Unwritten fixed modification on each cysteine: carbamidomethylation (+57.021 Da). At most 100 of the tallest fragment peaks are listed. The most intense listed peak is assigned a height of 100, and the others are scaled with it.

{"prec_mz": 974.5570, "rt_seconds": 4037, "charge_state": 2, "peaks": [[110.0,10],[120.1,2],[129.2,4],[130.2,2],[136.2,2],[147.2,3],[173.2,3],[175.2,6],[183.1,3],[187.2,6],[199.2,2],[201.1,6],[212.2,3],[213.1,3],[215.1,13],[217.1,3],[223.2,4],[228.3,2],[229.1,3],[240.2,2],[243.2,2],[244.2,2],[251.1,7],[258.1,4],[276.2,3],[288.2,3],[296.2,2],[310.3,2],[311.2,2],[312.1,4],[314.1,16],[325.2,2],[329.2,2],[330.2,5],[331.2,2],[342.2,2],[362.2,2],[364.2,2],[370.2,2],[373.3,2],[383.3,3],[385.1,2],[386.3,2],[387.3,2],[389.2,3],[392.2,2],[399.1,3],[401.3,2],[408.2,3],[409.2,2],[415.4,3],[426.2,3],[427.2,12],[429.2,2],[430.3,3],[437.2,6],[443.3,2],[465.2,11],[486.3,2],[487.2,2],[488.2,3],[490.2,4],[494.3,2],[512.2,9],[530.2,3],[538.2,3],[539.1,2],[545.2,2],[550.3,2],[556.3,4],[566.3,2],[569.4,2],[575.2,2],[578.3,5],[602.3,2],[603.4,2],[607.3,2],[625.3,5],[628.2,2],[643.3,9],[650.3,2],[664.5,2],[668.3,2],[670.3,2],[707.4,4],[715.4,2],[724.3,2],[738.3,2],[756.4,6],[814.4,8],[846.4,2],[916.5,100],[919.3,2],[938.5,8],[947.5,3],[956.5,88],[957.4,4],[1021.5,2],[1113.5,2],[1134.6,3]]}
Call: TILHIEKGEIPNLTLEK
Match confidence: 90%
Next best: n/a
Theoretical neutral mass: 1947.1041 Da; Precursor mass error: -2.4 ppm; Matched intensity: 17%; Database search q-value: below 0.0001; Protein: N-acetyltransferase domain-containing protein (SPN3US_0191, G5DET4); Residues: 34-50; Organism: Salmonella phage; Precursor neutral mass: 1947.099 Da; Stretches of unproven order: T1-I2, L3-H4, K7-E9, P11-L13
Fragment ions: 215.1 b(2)+, 465.2 b(4)+, 110.0 imm. H, 814.4 y(7)+, 187.2 a(2)+, 437.2 a(4)+, 578.3 b(5)+, 258.1 y(2)-H2O+, 707.4 b(6)+, 490.2 y(4)+, 1134.6 b(10)+, 276.2 y(2)+, 389.2 y(3)+, 147.2 y(1)+, 1021.5 b(9)+, 550.3 a(5)+

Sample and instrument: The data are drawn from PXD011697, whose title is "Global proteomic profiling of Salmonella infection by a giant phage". Organism of origin: Salmonella phage SPN3US. The sample: material: cells; medium: M9CA medium with glucose. Peptides were produced with trypsin as the protease. The spectra were recorded on Orbitrap Fusion Lumos. Fragment masses are of low resolution, good to about 0.5 m/z.